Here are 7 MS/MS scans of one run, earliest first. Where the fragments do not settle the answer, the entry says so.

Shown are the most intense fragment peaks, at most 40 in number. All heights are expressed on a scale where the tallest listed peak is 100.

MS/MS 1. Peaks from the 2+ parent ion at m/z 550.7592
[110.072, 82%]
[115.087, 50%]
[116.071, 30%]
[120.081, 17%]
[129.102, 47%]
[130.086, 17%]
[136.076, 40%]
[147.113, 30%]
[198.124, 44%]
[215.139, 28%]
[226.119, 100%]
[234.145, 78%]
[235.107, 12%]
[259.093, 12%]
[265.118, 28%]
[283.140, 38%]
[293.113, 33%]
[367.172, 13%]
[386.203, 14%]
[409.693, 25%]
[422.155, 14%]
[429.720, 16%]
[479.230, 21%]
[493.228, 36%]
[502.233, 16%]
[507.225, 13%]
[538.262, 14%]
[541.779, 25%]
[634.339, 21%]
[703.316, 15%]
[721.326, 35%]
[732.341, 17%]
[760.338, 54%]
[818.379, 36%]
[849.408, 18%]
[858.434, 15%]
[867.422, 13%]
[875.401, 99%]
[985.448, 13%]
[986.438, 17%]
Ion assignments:
116.071	y1+ +P
367.172	y4+ +GGH
721.326	y7+ +PQQ[Deamidated]
818.379	y8+ +P
409.693	y8++
875.401	y9+ +G
502.233	y10++ +Q
226.119	b2+ +PQ
283.140	b3+ +G
985.448	b10+
493.228	b10++
986.438	y10-NH3+
198.124	a2+
110.072	imm H
Candidate sequences:
- PQGPPQQ[Deamidated]GGHP (0.50)
- PQGPPQ[Deamidated]QGGHP (0.50)

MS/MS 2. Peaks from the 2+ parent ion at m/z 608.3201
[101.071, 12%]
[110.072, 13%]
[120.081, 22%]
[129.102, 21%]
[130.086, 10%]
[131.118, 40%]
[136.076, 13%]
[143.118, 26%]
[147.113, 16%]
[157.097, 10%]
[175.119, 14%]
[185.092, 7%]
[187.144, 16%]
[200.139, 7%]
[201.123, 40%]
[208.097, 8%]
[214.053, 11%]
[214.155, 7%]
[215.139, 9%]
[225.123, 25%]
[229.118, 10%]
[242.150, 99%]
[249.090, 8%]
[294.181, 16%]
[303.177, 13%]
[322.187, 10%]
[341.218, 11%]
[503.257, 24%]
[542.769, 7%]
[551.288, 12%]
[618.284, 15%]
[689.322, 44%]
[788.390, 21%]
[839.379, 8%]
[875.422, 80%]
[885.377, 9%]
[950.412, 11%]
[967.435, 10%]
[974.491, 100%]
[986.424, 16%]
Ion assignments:
175.119	y1+ +R
303.177	y2+ +Q
503.257	y4+ +AE
618.284	y5+ +D
689.322	y6+ +A
788.390	y7+ +V
875.422	y8+ +S
974.491	y9+ +V
242.150	b2+ +LQ
341.218	b3+ +V
542.769	y10-H2O++
225.123	b2-NH3+
214.155	a2+
101.071	imm Q
Candidate sequences:
- LQVSVADAEQR (0.99)

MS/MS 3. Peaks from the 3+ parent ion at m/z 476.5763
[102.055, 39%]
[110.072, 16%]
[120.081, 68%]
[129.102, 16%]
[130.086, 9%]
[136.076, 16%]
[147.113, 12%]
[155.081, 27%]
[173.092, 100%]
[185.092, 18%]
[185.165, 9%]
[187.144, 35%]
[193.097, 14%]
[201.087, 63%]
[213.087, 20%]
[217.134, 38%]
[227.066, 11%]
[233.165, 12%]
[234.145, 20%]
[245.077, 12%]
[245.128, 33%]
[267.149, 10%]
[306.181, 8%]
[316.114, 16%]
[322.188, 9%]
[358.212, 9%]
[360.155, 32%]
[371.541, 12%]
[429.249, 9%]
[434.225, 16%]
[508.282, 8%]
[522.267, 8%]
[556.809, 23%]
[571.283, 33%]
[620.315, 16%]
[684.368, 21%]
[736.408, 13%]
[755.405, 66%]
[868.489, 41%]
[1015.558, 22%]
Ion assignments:
147.113	y1+ +K
234.145	y2+ +S
434.225	y4+ +AE
571.283	y5+ +H
684.368	y6+ +I
755.405	y7+ +A
868.489	y8+ +I
1015.558	y9+ +F
508.282	y9++
556.809	y10++ +P
371.541	y10+++
201.087	b2+ +AE
316.114	b3+ +D
129.102	y1-H2O+
130.086	y1-NH3+
173.092	a2+
185.092	int(DP-CO)
213.087	int(DP)
217.134	int(PF-CO)
227.066	int(ED-H2O)
245.077	int(ED)
245.128	int(PF)
322.188	int(AIH)
358.212	int(PFI)
360.155	int(DPF)
429.249	int(PFIA)
102.055	imm E
110.072	imm H
120.081	imm F
Candidate sequences:
- AEDPFIAIHAESK (0.99)

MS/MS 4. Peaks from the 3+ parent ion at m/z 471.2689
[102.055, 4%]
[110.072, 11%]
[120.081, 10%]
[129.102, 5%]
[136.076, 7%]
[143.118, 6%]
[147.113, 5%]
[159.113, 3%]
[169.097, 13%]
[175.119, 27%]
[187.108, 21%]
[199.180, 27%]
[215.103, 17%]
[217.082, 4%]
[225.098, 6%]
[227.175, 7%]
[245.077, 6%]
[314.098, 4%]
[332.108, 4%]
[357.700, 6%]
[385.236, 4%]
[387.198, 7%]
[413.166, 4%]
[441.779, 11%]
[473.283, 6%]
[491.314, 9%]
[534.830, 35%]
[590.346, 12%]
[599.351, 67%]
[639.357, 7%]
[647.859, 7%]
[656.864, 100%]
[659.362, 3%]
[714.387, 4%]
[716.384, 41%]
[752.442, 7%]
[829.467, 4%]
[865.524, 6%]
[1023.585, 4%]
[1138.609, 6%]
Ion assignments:
175.119	y1+ +R
387.198	y3+ +PD
385.236	y6++ +LLR
441.779	y7++ +L
491.314	y8++ +V
534.830	y9++ +S
599.351	y10++ +E
656.864	y11++ +D
215.103	b2+ +VD
639.357	y5-NH3+
752.442	y6-NH3+
865.524	y7-NH3+
590.346	y10-H2O++
647.859	y11-H2O++
413.166	b4-H2O+
187.108	a2+
199.180	int(LL-CO)
217.082	int(ES)
227.175	int(LL)
245.077	int(DE)
314.098	int(DES-H2O)
332.108	int(DES)
102.055	imm E
Candidate sequences:
- VDESVLLLRPDR (0.99)

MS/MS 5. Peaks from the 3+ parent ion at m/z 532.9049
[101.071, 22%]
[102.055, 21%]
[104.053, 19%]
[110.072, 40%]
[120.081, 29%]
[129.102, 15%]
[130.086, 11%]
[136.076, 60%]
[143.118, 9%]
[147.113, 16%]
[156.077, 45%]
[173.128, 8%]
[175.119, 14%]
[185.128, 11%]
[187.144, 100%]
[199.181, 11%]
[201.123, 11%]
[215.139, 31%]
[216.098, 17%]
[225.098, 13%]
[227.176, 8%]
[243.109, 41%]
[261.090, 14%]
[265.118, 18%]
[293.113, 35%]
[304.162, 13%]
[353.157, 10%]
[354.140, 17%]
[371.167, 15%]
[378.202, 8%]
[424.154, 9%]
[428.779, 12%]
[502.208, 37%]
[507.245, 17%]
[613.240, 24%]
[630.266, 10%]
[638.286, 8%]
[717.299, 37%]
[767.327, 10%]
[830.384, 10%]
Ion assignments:
156.077	y1+ +H
243.109	y2+ +S
371.167	y3+ +Q
502.208	y4+ +M
630.266	y5+ +Q
717.299	y6+ +S
830.384	y7+ +L
215.139	b2+ +TL
378.202	b3+ +Y
507.245	b4+ +E
638.286	b5+ +M
767.327	b6+ +E
225.098	y2-H2O+
353.157	y3-H2O+
354.140	y3-NH3+
613.240	y5-NH3+
187.144	a2+
173.128	int(LS-CO)
201.123	int(LS)
216.098	int(SQ)
261.090	int(EM)
265.118	int(YE-CO)
293.113	int(YE)
424.154	int(YEM)
101.071	imm Q
102.055	imm E
104.053	imm M
110.072	imm H
136.076	imm Y
Candidate sequences:
- TLYEMELSQMQSH (0.99)

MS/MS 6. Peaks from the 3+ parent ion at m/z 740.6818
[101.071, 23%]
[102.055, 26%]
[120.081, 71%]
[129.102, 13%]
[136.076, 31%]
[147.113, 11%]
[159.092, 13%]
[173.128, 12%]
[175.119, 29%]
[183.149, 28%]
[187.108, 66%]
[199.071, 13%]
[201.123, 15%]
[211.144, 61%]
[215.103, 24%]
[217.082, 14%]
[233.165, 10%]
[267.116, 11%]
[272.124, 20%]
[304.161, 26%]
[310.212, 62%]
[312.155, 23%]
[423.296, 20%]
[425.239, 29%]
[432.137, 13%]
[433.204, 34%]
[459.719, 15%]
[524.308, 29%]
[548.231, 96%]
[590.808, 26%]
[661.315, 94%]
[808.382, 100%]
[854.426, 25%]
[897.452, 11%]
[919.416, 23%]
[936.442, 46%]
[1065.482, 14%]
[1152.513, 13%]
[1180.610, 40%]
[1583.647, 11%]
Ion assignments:
175.119	y1+ +R
304.161	y2+ +E
433.204	y3+ +E
548.231	y4+ +D
661.315	y5+ +I
808.382	y6+ +F
936.442	y7+ +Q
1065.482	y8+ +E
1152.513	y9+ +S
1583.647	y14+
215.103	b2+ +DV
312.155	b3+ +P
425.239	b4+ +L
524.308	b5+ +V
919.416	y7-NH3+
459.719	y7-H2O++
187.108	a2+
173.128	int(IS-CO)
183.149	int(PL-CO)
199.071	int(SE-H2O)
201.123	int(IS)
211.144	int(PL)
217.082	int(SE)
310.212	int(VPL)
423.296	int(PLVI)
101.071	imm Q
102.055	imm E
120.081	imm F
Candidate sequences:
- DVPLVISDGGDSEQFIDEER (0.80)
- DVPLVISDGGDSEQFLDEER (0.15)

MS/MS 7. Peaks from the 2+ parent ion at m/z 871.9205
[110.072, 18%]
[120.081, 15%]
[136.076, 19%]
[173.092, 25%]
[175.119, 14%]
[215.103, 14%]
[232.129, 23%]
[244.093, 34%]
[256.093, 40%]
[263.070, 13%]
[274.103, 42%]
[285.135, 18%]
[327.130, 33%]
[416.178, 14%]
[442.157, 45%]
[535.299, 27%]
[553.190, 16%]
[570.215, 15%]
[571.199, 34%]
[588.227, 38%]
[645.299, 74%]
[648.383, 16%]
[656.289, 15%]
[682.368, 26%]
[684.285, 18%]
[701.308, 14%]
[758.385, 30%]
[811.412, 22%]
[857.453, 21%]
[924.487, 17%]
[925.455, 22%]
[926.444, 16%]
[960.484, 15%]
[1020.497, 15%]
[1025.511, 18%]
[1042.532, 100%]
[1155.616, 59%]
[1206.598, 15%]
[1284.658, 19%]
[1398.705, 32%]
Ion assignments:
232.129	y2+ +NV
645.299	y5+ +HFE
758.385	y6+ +L
857.453	y7+ +V
1042.532	y9+ +GQ
1155.616	y10+ +I
1284.658	y11+ +E
1398.705	y12+ +N
274.103	b3+ +GDT
588.227	b6+ +ANE
701.308	b7+ +I
215.103	y2-NH3+
1025.511	y9-NH3+
256.093	b3-H2O+
327.130	b4-H2O+
442.157	b5-NH3+
570.215	b6-H2O+
571.199	b6-NH3+
684.285	b7-NH3+
173.092	int(TA)
244.093	int(NE)
285.135	int(HF)
416.178	int(TANE)
110.072	imm H
120.081	imm F
Candidate sequences:
- GDTANEIGQVLHFENV (0.99)

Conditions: Sample organism: Homo sapiens. Fragmented using HCD.